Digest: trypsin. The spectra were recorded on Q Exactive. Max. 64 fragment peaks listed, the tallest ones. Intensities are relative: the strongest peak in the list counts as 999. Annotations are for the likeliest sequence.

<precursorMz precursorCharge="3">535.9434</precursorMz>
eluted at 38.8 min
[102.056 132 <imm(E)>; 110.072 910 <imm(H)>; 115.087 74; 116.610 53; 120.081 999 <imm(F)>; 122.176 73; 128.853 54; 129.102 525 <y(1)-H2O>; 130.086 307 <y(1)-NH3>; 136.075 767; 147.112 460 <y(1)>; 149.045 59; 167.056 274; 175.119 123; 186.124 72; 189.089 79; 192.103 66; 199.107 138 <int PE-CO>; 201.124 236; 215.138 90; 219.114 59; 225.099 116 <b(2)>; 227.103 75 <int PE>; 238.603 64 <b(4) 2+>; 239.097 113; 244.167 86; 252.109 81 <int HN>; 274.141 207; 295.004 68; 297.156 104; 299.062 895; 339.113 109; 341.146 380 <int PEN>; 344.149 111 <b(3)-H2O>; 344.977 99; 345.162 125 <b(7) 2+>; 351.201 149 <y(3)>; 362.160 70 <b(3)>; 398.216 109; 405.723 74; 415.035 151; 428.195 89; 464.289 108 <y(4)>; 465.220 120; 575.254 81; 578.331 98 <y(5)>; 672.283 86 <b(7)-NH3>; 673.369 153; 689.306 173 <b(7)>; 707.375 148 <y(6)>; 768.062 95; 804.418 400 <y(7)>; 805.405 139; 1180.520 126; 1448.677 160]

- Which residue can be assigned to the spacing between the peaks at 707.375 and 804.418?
  The gap equals 97.043 and corresponds to proline (P), which has a residue mass of 97.053.

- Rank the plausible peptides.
  SHHNVGGLPENIGFK
Conf.: almost certain, 99%

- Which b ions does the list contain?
  b2, b3, b4 and b7.

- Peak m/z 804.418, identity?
  m/z 804.418 is labelled y(7), which refers to the last 7 residues (PENIGFK), charge 1+.

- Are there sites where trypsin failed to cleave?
  Count: 0.